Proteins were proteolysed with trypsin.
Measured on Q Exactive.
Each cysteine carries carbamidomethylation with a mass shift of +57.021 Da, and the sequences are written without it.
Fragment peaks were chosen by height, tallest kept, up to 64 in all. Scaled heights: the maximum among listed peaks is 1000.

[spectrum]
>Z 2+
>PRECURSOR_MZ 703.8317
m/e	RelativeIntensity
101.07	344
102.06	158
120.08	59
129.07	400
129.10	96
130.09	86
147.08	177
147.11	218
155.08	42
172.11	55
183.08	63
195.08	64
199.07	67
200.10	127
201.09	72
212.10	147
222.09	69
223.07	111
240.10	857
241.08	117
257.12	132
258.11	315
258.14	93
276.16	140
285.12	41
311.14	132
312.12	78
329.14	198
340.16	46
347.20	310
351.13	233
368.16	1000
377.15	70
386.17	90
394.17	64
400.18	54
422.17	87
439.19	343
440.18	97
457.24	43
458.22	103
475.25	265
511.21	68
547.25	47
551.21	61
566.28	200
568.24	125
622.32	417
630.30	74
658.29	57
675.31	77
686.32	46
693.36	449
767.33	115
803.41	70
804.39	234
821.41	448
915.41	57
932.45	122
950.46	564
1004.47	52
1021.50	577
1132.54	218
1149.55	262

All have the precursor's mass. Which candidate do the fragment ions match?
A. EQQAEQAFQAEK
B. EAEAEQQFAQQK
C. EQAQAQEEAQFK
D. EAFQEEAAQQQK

A, peptide EQQAEQAFQAEK. The b and y ions that match come to 12 for A, 2 for B, 6 for C and 2 for D.

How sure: 0.99
Matched peaks: imm Q = 101.07 | a1 = 102.06 | imm F = 120.08 | y1-H2O = 129.10 | y1-NH3 = 130.09 | y1 = 147.11 | int(QA-CO) = 172.11 | int(AE-H2O) = 183.08 | int(QA) = 200.10 | int(AE) = 201.09 | b2-H2O = 240.10 | b2-NH3 = 241.08 | int(QQ) = 257.12 | b2 = 258.11 | y2-H2O = 258.14 | y2 = 276.16 | int(QAE-H2O) = 311.14 | int(QAE) = 329.14 | y3 = 347.20 | b3-H2O = 368.16 | b3 = 386.17 | int(AEQA) = 400.18 | b4-H2O = 439.19 | b4-NH3 = 440.18 | y4-H2O = 457.24 | y4-NH3 = 458.22 | y4 = 475.25 | y10-H2O++ = 566.28 | b5-H2O = 568.24 | y5 = 622.32 | y11-H2O++ = 630.30 | y6 = 693.36 | b7-H2O = 767.33 | y7-H2O = 803.41 | y7-NH3 = 804.39 | y7 = 821.41 | y8-H2O = 932.45 | y8 = 950.46 | y9-NH3 = 1004.47 | y9 = 1021.50 | y10-NH3 = 1132.54 | y10 = 1149.55